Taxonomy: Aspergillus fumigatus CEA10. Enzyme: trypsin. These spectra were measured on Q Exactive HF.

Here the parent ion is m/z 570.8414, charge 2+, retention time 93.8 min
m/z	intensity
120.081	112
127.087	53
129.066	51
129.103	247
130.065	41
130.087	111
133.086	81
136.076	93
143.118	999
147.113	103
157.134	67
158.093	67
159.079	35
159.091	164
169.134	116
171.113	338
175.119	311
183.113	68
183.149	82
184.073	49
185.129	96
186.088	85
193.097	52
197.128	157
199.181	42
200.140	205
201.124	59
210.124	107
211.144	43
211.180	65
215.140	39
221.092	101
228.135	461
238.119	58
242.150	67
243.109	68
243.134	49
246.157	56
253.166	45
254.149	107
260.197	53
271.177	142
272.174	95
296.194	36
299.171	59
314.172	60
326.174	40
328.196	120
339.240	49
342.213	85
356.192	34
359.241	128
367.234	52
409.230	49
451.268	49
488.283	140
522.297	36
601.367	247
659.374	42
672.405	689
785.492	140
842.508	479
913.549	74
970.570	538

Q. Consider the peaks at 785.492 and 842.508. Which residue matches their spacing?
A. The spacing of 57.016 matches glycine (G), whose residue mass is 57.021.

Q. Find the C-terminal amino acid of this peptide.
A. R (arginine).

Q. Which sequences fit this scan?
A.
1) GIGAGIALELAR (confidence 99%)

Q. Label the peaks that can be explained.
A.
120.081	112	?
127.087	53	?
129.066	51	GA internal
129.103	247	?
130.065	41	?
130.087	111	?
133.086	81	?
136.076	93	?
143.118	999	a2
147.113	103	?
157.134	67	IA-CO internal
158.093	67	y1-NH3
159.079	35	?
159.091	164	?
169.134	116	?
171.113	338	b2
175.119	311	y1
183.113	68	?
183.149	82	?
184.073	49	?
185.129	96	IA internal
186.088	85	GAG internal
193.097	52	?
197.128	157	?
199.181	42	?
200.140	205	a3
201.124	59	?
210.124	107	b3-H2O
211.144	43	?
211.180	65	?
215.140	39	LE-CO internal
221.092	101	?
228.135	461	b3
238.119	58	?
242.150	67	IGA internal
243.109	68	?
243.134	49	LE internal
246.157	56	y2
253.166	45	?
254.149	107	?
260.197	53	?
271.177	142	a4
272.174	95	?
296.194	36	?
299.171	59	b4
314.172	60	ALE internal
326.174	40	?
328.196	120	y6-NH3²⁺
339.240	49	?
342.213	85	y3-NH3
356.192	34	b5
359.241	128	y3
367.234	52	?
409.230	49	?
451.268	49	b6-H2O
488.283	140	y4
522.297	36	?
601.367	247	y5
659.374	42	?
672.405	689	y6
785.492	140	y7
842.508	479	y8
913.549	74	y9
970.570	538	y10